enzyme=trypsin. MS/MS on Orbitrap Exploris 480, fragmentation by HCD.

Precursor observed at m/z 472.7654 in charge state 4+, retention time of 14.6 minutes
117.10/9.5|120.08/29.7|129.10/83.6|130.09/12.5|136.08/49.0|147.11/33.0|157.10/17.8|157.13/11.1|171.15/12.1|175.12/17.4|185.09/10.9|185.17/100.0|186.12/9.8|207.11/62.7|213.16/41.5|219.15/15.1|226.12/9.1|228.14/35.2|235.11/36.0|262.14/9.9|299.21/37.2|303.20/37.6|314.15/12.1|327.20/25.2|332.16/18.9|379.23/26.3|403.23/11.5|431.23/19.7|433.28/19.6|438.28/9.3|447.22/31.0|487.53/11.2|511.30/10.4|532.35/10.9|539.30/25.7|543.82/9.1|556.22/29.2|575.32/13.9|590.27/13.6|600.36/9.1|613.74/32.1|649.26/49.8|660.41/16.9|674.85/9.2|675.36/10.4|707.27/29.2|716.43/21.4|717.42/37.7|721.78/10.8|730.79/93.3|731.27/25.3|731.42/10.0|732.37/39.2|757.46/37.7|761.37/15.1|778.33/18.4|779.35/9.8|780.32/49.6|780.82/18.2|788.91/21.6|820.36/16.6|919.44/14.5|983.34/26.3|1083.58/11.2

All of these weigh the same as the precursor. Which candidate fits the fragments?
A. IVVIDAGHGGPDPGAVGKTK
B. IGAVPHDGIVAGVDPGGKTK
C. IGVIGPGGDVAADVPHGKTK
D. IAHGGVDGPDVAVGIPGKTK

A
The b and y ions that match come to 12 for A, 4 for B, 2 for C and 3 for D.

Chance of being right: 99%
Fragment assignments: 185.17 -> a2; 129.10 -> y1-H2O; 213.16 -> b2; 732.37 -> y16++; 757.46 -> y8; 228.14 -> internal GAV; 147.11 -> y1; 379.23 -> y8++; 788.91 -> y17++; 433.28 -> y4; 660.41 -> y7; 130.09 -> y1-NH3; 403.23 -> b8++; 1083.58 -> y12; 532.35 -> y5; 674.85 -> y15++; 226.12 -> internal PGA